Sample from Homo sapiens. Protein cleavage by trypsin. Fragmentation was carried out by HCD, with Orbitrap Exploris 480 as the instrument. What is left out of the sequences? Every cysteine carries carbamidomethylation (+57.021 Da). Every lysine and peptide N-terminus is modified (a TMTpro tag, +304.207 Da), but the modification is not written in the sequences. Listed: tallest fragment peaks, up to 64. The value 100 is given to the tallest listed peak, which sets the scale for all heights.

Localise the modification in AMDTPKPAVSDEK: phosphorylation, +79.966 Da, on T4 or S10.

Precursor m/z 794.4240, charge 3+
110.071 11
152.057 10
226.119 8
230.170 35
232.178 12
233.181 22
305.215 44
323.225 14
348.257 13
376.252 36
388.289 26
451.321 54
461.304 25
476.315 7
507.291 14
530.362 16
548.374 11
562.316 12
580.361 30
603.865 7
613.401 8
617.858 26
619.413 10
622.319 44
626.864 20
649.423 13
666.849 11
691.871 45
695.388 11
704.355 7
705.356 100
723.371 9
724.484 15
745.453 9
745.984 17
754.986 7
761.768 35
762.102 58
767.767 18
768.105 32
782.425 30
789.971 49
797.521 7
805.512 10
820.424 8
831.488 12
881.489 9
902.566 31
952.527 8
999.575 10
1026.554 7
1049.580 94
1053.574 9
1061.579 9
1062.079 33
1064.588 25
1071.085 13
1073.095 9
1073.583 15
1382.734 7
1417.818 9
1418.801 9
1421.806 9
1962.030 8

site: T4 | peptide: AMDT(ph)PKPAVSDEK. ion(s): y4 at 782.425, y9^2 at 789.971 and y7 at 1049.580 | fits: T4 | does not fit: S10.

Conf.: confident, 99%
Labelled peaks: {"b4-98": 705.356, "y7": 1049.580, "prec-98^3 isotope": 762.102, "y1": 451.321, "y9^2": 789.971, "tag ion": 305.215, "b3": 622.319, "b1": 376.252, "prec-98^3": 761.768, "y4": 782.425, "y2": 580.361, "b6-98^2": 617.858, "int PK": 530.362, "b2": 507.291, "a1": 348.257, "y10-98^2": 831.488, "y3": 695.388, "b6^2": 666.849, "y5": 881.489, "y6": 952.527, "int PKPAV": 797.521}